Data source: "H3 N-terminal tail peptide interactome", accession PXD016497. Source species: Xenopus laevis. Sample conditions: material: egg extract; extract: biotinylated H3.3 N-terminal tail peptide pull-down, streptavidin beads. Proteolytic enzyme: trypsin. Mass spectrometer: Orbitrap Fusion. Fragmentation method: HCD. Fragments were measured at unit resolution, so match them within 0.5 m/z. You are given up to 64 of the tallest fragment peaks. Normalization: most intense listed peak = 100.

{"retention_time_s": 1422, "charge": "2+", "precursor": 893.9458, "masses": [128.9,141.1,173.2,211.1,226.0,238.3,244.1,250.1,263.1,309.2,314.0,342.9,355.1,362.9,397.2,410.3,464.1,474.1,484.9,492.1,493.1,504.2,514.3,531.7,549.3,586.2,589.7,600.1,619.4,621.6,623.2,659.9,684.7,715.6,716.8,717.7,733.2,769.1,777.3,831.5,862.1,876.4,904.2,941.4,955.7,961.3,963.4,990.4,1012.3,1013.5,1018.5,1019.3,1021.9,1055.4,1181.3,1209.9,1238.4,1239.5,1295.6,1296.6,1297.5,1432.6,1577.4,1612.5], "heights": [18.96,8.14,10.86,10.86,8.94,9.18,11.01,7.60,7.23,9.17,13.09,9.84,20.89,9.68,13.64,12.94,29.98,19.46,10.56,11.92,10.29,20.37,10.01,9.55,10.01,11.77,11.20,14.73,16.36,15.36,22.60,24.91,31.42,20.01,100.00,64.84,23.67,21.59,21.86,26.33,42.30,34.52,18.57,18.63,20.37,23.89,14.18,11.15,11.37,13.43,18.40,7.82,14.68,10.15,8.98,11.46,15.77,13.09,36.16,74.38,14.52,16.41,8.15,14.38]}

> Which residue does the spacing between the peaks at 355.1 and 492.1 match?
The gap amounts to 137.0; the matching residue is histidine (H) at residue mass 137.1.

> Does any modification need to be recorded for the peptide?
No.

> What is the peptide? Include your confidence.
APSVHGGYGGQGISVSSAR, 99%

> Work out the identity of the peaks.
a(2) = 141.1 | b(4) = 355.1 | a(5) = 464.1 | b(5)-H2O = 474.1 | b(5) = 492.1 | b(6) = 549.3 | b(15)(2+) = 684.7 | y(15)(2+) = 716.8 | y(11) = 1018.5 | y(11) isotope = 1019.3 | y(13) = 1238.4 | y(13) isotope = 1239.5 | y(14) = 1295.6 | y(15) = 1432.6

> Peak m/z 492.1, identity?
It is b(5) at m/z 492.1: the first 5 residues (APSVH), charge 1+.

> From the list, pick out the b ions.
b4, b5, b6 and b15.

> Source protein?
Keratin, type I cytoskeletal 19 (krt19.S, Q05AX6), residues 31 to 49 (not unique: other genes encoding it, 3).